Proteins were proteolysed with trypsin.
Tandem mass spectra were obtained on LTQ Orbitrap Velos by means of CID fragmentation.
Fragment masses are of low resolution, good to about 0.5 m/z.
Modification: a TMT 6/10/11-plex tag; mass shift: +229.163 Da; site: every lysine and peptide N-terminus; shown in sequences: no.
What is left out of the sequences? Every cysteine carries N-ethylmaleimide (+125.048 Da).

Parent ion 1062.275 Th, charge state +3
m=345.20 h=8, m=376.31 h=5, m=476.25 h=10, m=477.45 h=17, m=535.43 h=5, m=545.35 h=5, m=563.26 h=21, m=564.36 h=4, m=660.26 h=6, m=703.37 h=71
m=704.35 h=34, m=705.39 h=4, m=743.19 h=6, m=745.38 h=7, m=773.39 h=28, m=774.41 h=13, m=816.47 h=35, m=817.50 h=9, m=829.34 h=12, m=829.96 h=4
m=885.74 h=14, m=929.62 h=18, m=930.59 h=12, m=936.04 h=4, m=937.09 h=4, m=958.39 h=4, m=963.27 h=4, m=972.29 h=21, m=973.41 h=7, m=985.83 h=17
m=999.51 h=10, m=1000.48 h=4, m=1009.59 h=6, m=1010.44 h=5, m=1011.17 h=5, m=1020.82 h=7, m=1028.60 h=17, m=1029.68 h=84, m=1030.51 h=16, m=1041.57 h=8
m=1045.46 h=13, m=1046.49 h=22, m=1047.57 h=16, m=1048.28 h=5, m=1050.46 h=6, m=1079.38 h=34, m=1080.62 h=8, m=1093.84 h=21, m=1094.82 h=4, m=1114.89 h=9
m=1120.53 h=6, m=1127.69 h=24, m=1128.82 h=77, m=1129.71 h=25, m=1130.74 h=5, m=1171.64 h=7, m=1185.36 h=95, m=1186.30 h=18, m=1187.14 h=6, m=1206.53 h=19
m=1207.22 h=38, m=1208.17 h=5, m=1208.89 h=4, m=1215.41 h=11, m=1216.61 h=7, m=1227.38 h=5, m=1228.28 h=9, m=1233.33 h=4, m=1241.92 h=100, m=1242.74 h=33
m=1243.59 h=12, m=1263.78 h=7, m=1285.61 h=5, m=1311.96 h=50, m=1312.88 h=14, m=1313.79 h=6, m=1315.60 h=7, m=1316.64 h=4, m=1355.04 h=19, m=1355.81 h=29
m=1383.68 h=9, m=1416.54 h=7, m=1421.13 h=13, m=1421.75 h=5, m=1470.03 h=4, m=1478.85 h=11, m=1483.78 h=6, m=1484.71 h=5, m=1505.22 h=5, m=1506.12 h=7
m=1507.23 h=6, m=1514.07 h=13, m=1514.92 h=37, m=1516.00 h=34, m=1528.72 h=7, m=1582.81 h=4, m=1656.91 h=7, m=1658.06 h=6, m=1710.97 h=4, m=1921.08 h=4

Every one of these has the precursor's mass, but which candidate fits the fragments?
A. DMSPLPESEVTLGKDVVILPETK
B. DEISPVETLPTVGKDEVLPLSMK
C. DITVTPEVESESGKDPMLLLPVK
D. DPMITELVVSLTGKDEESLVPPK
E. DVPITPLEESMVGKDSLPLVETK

A. How many b and y ions does each candidate match? 33 for A, 9 for B, 7 for C, 16 for D and 11 for E.

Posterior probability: 99%
Marked peaks: 376.31 (y1), 477.45 (y2), 703.37 (y4), 816.47 (y5), 929.62 (y6), 1028.60 (y7), 1127.69 (y8), 1242.74 (y9), 1656.91 (y11), 829.34 (y11 2+), 885.74 (y12 2+), 936.04 (y13 2+), 985.83 (y14 2+), 1093.84 (y16 2+), 1206.53 (y18 2+), 1311.96 (y20 2+), 1421.13 (y22 2+), 345.20 (b1), 476.25 (b2), 563.26 (b3), 660.26 (b4), 773.39 (b5), 999.51 (b7), 1528.72 (b12), 972.29 (b14 2+), 1029.68 (b15 2+), 1079.38 (b16 2+), 1128.82 (b17 2+), 1185.36 (b18 2+), 1241.92 (b19 2+), 745.38 (a5), 1041.57 (y15-NH3 2+ or y15-H2O 2+), 1355.04 (b21 2+ or y21 2+), 704.35 (y4 isotope), 774.41 (b5 isotope), 817.50 (y5 isotope), 930.59 (y6 isotope), 1000.48 (b7 isotope), 1243.59 (y9 isotope), 1658.06 (y11 isotope)